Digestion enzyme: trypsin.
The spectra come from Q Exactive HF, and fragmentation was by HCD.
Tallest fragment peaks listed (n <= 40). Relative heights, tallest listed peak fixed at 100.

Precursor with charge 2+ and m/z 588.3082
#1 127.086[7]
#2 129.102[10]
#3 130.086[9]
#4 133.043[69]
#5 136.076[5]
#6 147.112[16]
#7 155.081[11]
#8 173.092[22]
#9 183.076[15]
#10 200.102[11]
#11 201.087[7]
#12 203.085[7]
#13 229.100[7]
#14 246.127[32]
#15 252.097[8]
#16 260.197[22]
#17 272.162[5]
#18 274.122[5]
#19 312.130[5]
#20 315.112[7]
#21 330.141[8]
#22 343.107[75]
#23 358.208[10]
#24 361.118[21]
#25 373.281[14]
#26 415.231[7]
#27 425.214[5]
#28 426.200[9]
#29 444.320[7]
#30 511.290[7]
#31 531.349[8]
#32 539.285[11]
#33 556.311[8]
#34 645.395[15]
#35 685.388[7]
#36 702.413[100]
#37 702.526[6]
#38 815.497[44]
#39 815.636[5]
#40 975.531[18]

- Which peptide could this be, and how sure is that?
    EAC[Carbamidomethyl]LGNSALLK: 99%

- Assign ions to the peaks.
  y1	147.112
y2	260.197
y3	373.281
y4	444.320
y5	531.349
y6	645.395
y7	702.413
y8	815.497
y9	975.531
b2	201.087
b3	361.118
y1-H2O	129.102
y1-NH3	130.086
y7-NH3	685.388
b2-H2O	183.076
b3-H2O	343.107
a2	173.092
internal C[Carbamidomethyl]L-CO	246.127
internal SAL	272.162
internal C[Carbamidomethyl]L	274.122
internal GNSA	330.141
Imm-C(cam)	133.043

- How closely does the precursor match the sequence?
  +0.2 ppm, based on a calculated m/z of 588.3081.

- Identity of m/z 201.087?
  The ion b2 gives the peak at m/z 201.087; it corresponds to the first 2 residues (EA), charge 1+.

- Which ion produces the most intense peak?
  The ion y7 accounts for m/z 702.413: the last 7 residues (GNSALLK), charge 1+.

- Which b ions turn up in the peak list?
  b2 and b3.